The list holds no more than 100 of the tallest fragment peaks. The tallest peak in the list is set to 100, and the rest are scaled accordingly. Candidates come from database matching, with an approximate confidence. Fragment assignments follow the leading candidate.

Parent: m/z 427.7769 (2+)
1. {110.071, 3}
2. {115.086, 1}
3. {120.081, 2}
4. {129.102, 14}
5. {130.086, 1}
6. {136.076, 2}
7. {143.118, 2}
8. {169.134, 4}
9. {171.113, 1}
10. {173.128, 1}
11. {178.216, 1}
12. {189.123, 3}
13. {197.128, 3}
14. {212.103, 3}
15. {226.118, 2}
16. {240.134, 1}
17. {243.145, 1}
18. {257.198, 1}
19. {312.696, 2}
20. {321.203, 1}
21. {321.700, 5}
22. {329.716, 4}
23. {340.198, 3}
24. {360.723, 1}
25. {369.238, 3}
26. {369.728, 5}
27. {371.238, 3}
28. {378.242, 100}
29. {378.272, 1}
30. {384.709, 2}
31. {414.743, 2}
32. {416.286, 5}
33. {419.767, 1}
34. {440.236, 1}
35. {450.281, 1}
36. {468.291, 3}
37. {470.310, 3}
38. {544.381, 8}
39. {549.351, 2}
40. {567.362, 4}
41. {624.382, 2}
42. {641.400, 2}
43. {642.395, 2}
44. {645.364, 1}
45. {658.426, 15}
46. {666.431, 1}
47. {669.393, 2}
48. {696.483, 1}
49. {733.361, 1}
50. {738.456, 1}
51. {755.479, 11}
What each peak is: 189.123 [y(2) +GL], 416.286 [y(4) +KV], 544.381 [y(5) +K], 658.426 [y(6) +N], 329.716 [y(6)++], 755.479 [y(7) +P], 378.242 [y(7)++], 197.128 [b(2) +VP], 567.362 [b(5) +NKK], 666.431 [b(6) +V], 171.113 [y(2)-H2O], 641.400 [y(6)-NH3], 321.203 [y(6)-NH3++], 738.456 [y(7)-NH3], 369.728 [y(7)-NH3++], 549.351 [b(5)-H2O], 169.134 [a(2)], 212.103 [int PN], 243.145 [int NK], 257.198 [int KK], 340.198 [int PNK], 371.238 [int NKK], 468.291 [int PNKK], 470.310 [int NKKV], 624.382 [int PNKKVG]
Match: VPNKKVGL
Confidence in the match: 0.99
Mods: none | Monoisotopic mass: 853.5385 Da | Precursor error: +0.8 ppm | Explained intensity: 76% | Backbone bonds with an ion: 6 of 7 | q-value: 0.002 | Protein: Sterol 26-hydroxylase, mitochondrial (CYP27A1, Q02318) | Protein positions: 517-524 | Taxon: Homo sapiens

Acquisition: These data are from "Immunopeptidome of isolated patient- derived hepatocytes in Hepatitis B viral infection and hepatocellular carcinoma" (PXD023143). The sample was prepared from Homo sapiens. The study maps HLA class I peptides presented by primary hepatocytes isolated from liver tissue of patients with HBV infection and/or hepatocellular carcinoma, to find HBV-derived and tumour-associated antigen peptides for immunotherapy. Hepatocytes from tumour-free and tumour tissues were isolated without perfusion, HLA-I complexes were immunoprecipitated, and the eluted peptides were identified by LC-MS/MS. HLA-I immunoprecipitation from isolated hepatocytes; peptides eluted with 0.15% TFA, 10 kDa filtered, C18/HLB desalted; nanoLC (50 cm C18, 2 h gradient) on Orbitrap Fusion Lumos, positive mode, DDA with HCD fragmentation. Sample details: extract: HLA-I bound peptides (immunoprecipitation). Protease digestion: not performed. Tandem mass spectra were obtained on Orbitrap Fusion Lumos by means of HCD fragmentation.